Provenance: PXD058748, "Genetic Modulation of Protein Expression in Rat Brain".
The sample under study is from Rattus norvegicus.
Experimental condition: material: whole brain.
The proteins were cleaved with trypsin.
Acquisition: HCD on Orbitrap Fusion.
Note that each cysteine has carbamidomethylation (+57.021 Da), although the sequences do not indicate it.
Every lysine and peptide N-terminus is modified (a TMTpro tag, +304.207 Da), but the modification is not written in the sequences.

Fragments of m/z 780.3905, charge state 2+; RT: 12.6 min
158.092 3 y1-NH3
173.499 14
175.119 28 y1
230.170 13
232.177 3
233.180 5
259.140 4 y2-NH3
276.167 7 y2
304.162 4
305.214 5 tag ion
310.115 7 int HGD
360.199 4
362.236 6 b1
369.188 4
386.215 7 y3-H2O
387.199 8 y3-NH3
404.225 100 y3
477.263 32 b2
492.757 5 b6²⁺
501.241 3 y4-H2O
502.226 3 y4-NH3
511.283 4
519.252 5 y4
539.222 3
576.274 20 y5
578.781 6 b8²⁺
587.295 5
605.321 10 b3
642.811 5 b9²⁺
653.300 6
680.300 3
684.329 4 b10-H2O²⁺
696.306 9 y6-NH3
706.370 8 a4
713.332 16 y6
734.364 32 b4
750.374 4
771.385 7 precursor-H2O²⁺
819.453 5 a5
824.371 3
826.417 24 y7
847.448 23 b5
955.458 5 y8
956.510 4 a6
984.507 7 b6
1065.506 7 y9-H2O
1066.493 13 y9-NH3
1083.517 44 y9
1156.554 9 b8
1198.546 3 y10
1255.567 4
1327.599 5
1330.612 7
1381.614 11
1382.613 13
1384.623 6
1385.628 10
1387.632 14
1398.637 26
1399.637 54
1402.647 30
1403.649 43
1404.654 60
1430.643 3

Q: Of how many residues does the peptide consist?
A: Its length is 11 residues.

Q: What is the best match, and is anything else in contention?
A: GDQELHGDQTR
Match probability: 99%
Other contenders: none